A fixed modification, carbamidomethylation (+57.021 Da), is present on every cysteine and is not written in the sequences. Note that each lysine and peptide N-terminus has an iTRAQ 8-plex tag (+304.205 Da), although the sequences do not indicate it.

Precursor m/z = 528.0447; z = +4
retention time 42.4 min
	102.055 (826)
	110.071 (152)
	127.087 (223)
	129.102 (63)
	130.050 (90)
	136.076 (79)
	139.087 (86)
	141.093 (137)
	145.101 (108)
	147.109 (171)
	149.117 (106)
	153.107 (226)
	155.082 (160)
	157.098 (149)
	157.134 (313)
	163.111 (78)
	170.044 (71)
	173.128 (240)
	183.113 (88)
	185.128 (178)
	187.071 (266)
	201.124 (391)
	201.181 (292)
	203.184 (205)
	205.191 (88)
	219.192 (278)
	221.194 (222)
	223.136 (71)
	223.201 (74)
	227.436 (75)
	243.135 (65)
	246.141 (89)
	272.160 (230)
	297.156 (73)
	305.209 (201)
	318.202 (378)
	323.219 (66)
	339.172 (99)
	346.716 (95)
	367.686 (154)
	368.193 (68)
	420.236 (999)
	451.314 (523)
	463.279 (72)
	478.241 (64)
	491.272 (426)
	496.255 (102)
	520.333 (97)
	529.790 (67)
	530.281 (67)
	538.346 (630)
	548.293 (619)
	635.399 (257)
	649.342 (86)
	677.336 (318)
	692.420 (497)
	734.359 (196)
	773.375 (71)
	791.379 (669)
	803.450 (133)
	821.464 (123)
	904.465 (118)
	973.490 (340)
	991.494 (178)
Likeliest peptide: DAGEGGLSLAIEGPSK, probability 99%
Chemical formula: C77[13C]14H153N23[15N]2O31; Precursor mass error: -3.7 ppm; Cleavages seen: 13 of 15; Protein match: Filamin A (FLNA, A0A452E7C9); Precursor neutral mass: 2108.150 Da; Order taken from the database: L9-I11
Ion assignments:
	102.055 (826) [immonium E]
	110.071 (152) [none]
	127.087 (223) [internal GP-CO]
	129.102 (63) [none]
	130.050 (90) [none]
	136.076 (79) [none]
	139.087 (86) [none]
	141.093 (137) [none]
	145.101 (108) [none]
	147.109 (171) [none]
	149.117 (106) [none]
	153.107 (226) [none]
	155.082 (160) [internal GP]
	157.098 (149) [none]
	157.134 (313) [internal LA-CO]
	163.111 (78) [none]
	170.044 (71) [none]
	173.128 (240) [internal LS-CO]
	183.113 (88) [internal LS-H2O]
	185.128 (178) [internal LA]
	187.071 (266) [internal GE]
	201.124 (391) [internal LS]
	201.181 (292) [none]
	203.184 (205) [none]
	205.191 (88) [none]
	219.192 (278) [none]
	221.194 (222) [none]
	223.136 (71) [none]
	223.201 (74) [none]
	227.436 (75) [none]
	243.135 (65) [internal IE]
	246.141 (89) [none]
	272.160 (230) [internal SLA]
	297.156 (73) [none]
	305.209 (201) [intact tag]
	318.202 (378) [y3++]
	323.219 (66) [none]
	339.172 (99) [none]
	346.716 (95) [y4++]
	367.686 (154) [none]
	368.193 (68) [none]
	420.236 (999) [b1+]
	451.314 (523) [y1+]
	463.279 (72) [a2+]
	478.241 (64) [none]
	491.272 (426) [b2+]
	496.255 (102) [none]
	520.333 (97) [y2-H2O+]
	529.790 (67) [none]
	530.281 (67) [b3-H2O+]
	538.346 (630) [y2+]
	548.293 (619) [b3+]
	635.399 (257) [y3+]
	649.342 (86) [a4+]
	677.336 (318) [b4+]
	692.420 (497) [y4+]
	734.359 (196) [b5+]
	773.375 (71) [b6-H2O+]
	791.379 (669) [b6+]
	803.450 (133) [y5-H2O+]
	821.464 (123) [y5+]
	904.465 (118) [b7+]
	973.490 (340) [b8-H2O+]
	991.494 (178) [b8+]

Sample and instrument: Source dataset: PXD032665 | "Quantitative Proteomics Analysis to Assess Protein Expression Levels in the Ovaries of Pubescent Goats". The sample comes from Capra hircus. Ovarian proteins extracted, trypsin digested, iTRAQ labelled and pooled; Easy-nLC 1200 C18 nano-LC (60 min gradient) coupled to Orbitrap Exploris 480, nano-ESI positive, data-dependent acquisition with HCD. The sample: strain: Anhui white goat; material: ovary; itraq mix: prepubertal and pubertal ovaries. Digestion was done with trypsin.